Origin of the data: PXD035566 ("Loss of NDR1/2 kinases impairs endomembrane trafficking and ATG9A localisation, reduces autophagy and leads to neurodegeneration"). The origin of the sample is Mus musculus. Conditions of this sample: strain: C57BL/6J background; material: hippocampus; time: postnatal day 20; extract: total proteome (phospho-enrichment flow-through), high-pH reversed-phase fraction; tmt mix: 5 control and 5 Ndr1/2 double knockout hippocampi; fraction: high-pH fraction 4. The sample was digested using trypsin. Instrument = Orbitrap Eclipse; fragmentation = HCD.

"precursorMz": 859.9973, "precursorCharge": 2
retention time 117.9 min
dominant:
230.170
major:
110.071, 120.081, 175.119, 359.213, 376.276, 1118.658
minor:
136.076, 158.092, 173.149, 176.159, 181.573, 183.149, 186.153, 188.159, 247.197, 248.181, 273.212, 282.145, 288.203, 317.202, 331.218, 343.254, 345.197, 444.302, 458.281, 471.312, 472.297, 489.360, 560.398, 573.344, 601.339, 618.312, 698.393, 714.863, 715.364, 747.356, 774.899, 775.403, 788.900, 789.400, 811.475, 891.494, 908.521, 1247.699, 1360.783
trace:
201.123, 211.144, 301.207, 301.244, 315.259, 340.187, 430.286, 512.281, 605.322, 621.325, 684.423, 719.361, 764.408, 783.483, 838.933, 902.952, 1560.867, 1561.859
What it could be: {"(tmt)-ELEPLPPSPLELR": "99%"}
Modifications: a TMT 6/10/11-plex tag on the N-terminus | Monoisotopic mass: 1717.9817 Da | Precursor error: -1.0 ppm | Explained intensity: 45% | Backbone bonds with an ion: 8 of 12 | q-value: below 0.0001 | From protein: Adhesion G protein-coupled receptor B1 (Adgrb1, Q3UHD1)
Peak identities: 158.092 [y1-NH3], 175.119 [y1], 230.170 [cleaved tag], 282.145 [int PPS], 288.203 [y2], 331.218 [a1], 340.187 [int LEP], 359.213 [b1], 444.302 [a2], 472.297 [b2], 573.344 [a3], 601.339 [b3], 621.325 [int PPSPLE], 698.393 [b4], 783.483 [a5], 811.475 [b5], 891.494 [y8-NH3], 908.521 [b6], 1118.658 [y10], 1247.699 [y11], 1360.783 [y12]